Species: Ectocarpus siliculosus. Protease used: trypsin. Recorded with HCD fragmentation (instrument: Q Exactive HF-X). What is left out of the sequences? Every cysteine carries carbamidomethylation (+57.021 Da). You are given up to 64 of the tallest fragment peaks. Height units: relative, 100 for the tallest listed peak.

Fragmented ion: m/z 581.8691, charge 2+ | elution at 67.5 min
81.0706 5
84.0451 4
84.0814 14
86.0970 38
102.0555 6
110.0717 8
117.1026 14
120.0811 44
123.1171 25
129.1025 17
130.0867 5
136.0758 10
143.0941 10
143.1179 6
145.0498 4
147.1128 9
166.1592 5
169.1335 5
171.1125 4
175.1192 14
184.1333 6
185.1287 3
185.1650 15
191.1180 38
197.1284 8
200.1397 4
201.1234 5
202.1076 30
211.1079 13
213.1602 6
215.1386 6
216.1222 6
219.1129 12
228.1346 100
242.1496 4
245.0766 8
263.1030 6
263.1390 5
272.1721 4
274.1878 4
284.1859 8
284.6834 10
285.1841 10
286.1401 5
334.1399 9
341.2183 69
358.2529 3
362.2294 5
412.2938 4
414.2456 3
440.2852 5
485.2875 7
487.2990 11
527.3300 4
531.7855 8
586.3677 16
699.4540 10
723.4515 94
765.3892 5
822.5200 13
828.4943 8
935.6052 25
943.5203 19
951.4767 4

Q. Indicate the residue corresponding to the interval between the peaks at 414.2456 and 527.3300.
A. The spacing comes out at 113.0844. That corresponds to leucine or isoleucine (L/I), residue mass 113.0841.

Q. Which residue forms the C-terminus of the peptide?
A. Arginine, i.e. R.

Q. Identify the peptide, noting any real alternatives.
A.
- VQLVPVLAAPR: 99%

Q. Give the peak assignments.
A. b2 at 228.1346 | y7 at 723.4515 | b3 at 341.2183 | imm L/I at 86.0970 | y9 at 935.6052 | internal LV-CO at 185.1650 | y1 at 175.1192 | b2-NH3 at 211.1079 | y8 at 822.5200 | internal VP at 197.1284 | internal LV at 213.1602 | internal VP-CO at 169.1335 | y7++ at 362.2294 | b4 at 440.2852 | y5 at 527.3300 | internal QL at 242.1496 | y2 at 272.1721 | a2 at 200.1397 | imm Q-NH3 at 84.0451 | a4 at 412.2938 | internal LA at 185.1287 | y4 at 414.2456

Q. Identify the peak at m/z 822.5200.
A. m/z 822.5200 is due to y8, that is, the last 8 residues (VPVLAAPR), charge 1+.

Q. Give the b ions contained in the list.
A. b2, b3 and b4.

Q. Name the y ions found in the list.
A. y1, y2, y4, y5, y7, y8 and y9.